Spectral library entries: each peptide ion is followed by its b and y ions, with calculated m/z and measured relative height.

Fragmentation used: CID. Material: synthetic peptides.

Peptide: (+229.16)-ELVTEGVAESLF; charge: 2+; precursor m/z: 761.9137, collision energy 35
366.202 11 y3
566.282 44 y5
571.365 33 b3
665.350 22 y6
672.413 22 b4
722.372 11 y7
801.456 11 b5
952.462 33 y9
957.545 100 b7
1028.583 22 b8
1157.625 33 b9
1244.657 11 b10

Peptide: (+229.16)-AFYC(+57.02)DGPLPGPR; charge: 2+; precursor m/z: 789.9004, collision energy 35
301.207 4 b1
426.246 5 y4
448.276 4 b2
611.339 4 b3
636.383 1 y6
693.404 100 y7
771.370 4 b4
808.431 1 y8
886.397 85 b5
943.418 2 b6
968.462 4 y9
1131.525 5 y10
1153.555 11 b8
1278.594 6 y11

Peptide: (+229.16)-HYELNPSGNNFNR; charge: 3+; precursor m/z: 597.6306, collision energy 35
265.650 1 b2^2
289.162 2 y2
330.171 8 b3^2
367.229 4 b1
386.713 18 b4^2
436.230 6 y3
443.735 100 b5^2
453.215 73 y8^2
492.261 9 b6^2
510.236 19 y9^2
530.292 4 b2
535.777 13 b7^2
550.273 5 y4
564.288 2 b8^2
566.778 3 y10^2
621.309 2 b9^2
659.335 12 b3
664.316 5 y5
678.331 3 b10^2
712.831 1 y12^2
721.338 20 y6
751.865 2 b11^2
772.419 17 b4
808.370 9 y7
808.886 5 b12^2
886.462 45 b5
905.422 51 y8
1019.465 4 y9

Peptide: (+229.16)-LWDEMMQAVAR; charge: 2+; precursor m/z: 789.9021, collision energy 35
246.156 1 y2
343.254 26 b1
345.224 3 y3
416.262 3 y4
525.739 2 y9^2
529.334 11 b2
544.320 13 y5
644.361 98 b3
675.361 11 y6
773.403 24 b4
806.401 18 y7
904.444 26 b5
935.444 100 y8
1035.484 12 b6
1050.471 24 y9
1163.543 10 b7
1234.580 11 b8
1236.550 50 y10
1333.648 11 b9
1404.685 12 b10

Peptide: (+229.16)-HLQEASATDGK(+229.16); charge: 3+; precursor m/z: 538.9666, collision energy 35
188.642 1 y1^2
217.152 1 y2^2
274.666 2 y3^2
304.690 7 b3^2
325.190 8 y4^2
360.708 3 y5^2
367.229 3 b1
369.211 12 b4^2
376.276 11 y1
404.729 45 b5^2
433.297 75 y2
439.743 55 y7^2
448.245 36 b6^2
480.313 5 b2
483.764 31 b7^2
504.264 2 y8^2
548.324 54 y3
591.801 100 b9^2
608.372 5 b3
620.312 15 b10^2
649.372 55 y4
720.409 10 y5
737.414 4 b4
807.441 7 y6
808.451 14 b5
878.478 2 y7
895.484 7 b6
966.521 4 b7

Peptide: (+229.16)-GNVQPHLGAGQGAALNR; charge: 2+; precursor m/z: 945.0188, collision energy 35
287.192 2 b1
401.235 9 b2
402.246 3 y3
473.283 4 y4
500.303 19 b3
516.793 1 b8^2
544.320 2 y5
582.815 1 y12^2
601.342 8 y6
628.362 63 b4
644.852 1 b11^2
673.362 2 b12^2
695.371 2 y14^2
708.881 2 b13^2
725.414 3 b5
729.400 3 y7
744.399 8 b14^2
744.905 1 y15^2
786.422 10 y8
800.941 3 b15^2
801.927 4 y16^2
857.459 12 y9
862.473 28 b6
914.480 45 y10
975.557 13 b7
1027.564 21 y11
1032.579 6 b8
1103.616 9 b9
1160.637 4 b10
1164.623 6 y12
1261.676 100 y13
1288.696 4 b11
1345.717 1 b12
1389.735 10 y14
1416.755 3 b13
1488.803 5 y15
1602.846 1 y16
1714.919 5 b16

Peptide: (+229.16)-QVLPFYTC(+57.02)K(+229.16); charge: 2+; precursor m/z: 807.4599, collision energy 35
358.229 30 b1
376.276 4 y1
457.297 41 b2
522.773 1 y6^2
536.306 7 y2
570.381 49 b3
637.354 10 y3
667.434 1 b4
800.417 3 y4
814.502 2 b5
947.486 5 y5
977.566 4 b6
1044.539 100 y6
1078.613 2 b7
1157.623 24 y7
1238.644 1 b8
1256.691 15 y8

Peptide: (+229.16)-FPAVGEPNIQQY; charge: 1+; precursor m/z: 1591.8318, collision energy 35
474.291 1 b2
545.328 10 b3
551.282 1 y4
644.397 22 b4
665.325 4 y5
701.418 10 b5
762.378 30 y6
830.461 84 b6
891.421 1 y7
927.514 2 b7
948.442 5 y8
1041.557 22 b8
1047.510 5 y9
1118.548 1 y10
1154.641 44 b9
1215.600 100 y11
1282.699 40 b10
1410.758 60 b11